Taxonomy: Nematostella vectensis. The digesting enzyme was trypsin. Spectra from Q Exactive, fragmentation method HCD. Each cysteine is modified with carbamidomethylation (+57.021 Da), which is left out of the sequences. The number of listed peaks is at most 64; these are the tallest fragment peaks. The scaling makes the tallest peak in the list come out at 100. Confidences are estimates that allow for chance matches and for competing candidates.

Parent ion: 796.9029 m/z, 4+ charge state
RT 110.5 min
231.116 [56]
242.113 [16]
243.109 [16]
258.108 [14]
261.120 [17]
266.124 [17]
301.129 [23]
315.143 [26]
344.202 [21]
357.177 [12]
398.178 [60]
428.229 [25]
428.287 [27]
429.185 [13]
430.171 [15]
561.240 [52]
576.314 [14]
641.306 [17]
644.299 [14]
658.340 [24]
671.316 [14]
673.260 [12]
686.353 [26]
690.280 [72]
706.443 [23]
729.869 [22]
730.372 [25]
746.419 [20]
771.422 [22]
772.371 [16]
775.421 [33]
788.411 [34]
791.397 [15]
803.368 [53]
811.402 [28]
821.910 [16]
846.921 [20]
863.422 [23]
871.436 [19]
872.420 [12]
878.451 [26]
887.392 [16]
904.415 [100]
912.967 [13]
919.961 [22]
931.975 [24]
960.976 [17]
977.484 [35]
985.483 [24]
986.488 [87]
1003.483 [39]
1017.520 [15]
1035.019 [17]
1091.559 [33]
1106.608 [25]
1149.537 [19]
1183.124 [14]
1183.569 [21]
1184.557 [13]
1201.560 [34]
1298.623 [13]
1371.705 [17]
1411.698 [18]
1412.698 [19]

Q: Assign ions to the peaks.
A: {"y2": 261.120, "y3": 398.178, "y4": 561.240, "y5": 690.280, "y6": 803.368, "y7": 904.415, "y8": 1003.483, "b2": 231.116, "b3": 344.202, "b5": 658.340, "b6": 771.422, "b14^2": 821.910, "b15^2": 878.451, "b17^2": 986.488, "b18^2": 1035.019, "b19^2": 1091.559, "y2-H2O": 243.109, "y5-NH3": 673.260, "y7-NH3": 887.392, "y12-H2O": 1411.698, "y15-H2O^2": 863.422, "y24-NH3^2": 1412.698, "b5-NH3": 641.306, "b16-H2O^2": 912.967, "b17-H2O^2": 977.484, "internal HQ": 266.124, "internal YH": 301.129, "internal WQ": 315.143, "internal IWQ": 428.229, "internal YHQ": 429.185, "internal EYH": 430.171}

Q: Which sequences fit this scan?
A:
1. VMIWQIPEHGLHSNISEPLVTLEYHQN (0.99)